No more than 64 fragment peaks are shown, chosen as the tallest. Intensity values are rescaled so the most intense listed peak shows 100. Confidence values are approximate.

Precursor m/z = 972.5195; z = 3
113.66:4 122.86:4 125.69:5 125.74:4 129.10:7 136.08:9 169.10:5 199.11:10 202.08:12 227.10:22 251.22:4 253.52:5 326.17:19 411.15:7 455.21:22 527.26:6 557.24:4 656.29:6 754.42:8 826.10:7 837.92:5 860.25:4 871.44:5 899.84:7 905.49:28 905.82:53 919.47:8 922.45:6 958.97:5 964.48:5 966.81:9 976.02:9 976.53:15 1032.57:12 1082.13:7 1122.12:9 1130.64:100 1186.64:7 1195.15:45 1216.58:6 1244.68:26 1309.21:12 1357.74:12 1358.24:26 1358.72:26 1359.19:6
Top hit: SNPEVEPVILTGQSRTHLENLEPLSR
Confidence in the match: 90%
Mods: none
Elemental formula: C125H207N37O43
Calculated mass: 2914.5148 Da
Precursor mass error: +7.5 ppm
Matched intensity: 75%
Bonds covered: 8 of 25
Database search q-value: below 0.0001
Protein match: Ferredoxin (DEACI_1551, A0A8S0W3F2)
Species: Acididesulfobacillus acetoxydans
Residues whose order the peaks leave open: S1-N2, P7-V8, T11-R26
Peak annotations: internal PE-CO at 199.11 | b2 at 202.08 | internal PE at 227.10 | internal PEV at 326.17 | b4-NH3 at 411.15 | internal PEVE at 455.21 | b5 at 527.26 | b6 at 656.29 | y24+++ at 905.49 | y24+++ M+1 at 905.82 | y16++ at 919.47 | y17++ at 976.02 | y17++ M+1 at 976.53 | y18++ at 1032.57 | y20-NH3++ at 1122.12 | y20++ at 1130.64 | y21-NH3++ at 1186.64 | y21++ at 1195.15 | y22++ at 1244.68 | y23++ at 1309.21 | y24++ at 1357.74 | y24++ M+1 at 1358.24

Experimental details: The sample was obtained from Acididesulfobacillus acetoxydans. Sample details: strain: DSM 29876; material: cells; medium: anoxic basal medium with glycerol and yeast extract; time: mid-exponential phase; treatment: nitrate as electron acceptor (20 mM nitrate). The proteins underwent trypsin digestion. Instrument and fragmentation method: Orbitrap Exploris 480, HCD.